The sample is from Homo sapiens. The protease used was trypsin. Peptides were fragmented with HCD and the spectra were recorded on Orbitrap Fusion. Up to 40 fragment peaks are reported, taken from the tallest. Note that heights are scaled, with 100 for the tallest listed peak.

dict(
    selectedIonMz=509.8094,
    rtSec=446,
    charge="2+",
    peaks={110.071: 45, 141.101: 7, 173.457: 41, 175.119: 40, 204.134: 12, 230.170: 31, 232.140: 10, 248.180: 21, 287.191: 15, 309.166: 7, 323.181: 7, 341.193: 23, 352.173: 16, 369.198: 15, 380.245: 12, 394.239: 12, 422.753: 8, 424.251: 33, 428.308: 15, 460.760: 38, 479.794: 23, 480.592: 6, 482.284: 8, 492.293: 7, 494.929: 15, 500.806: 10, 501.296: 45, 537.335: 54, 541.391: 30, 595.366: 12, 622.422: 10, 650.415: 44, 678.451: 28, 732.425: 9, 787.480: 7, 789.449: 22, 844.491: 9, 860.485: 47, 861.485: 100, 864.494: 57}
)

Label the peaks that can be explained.
y(1) +R (175.119) | y(2) +G (232.140) | y(3) +H (369.198) | y(4) +I (482.284) | y(5) +L (595.366) | y(6) +H (732.425) | b(1) +[+229.1629]-G (287.191) | b(2) +H (424.251) | b(3) +L (537.335) | b(4) +I (650.415) | b(5) +H (787.480) | b(5) 2+ (394.239) | b(6) +G (844.491) | b(6) 2+ (422.753) | y(3)-NH3 (352.173) | a(4) (622.422) | precursor-H2O 2+ (500.806) | precursor-NH3 2+ (501.296) | immonium H (110.071) | cleaved tag (230.170)

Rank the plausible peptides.
- [+229.1629]-GHLIHGR	near certain

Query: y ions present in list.
y1, y2, y3, y4, y5 and y6.

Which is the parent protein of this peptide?
Acid ceramidase (ASAH1, Q13510), residues 153 to 159.

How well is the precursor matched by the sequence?
Referenced to the computed m/z of 509.8090, the error is +0.7 ppm.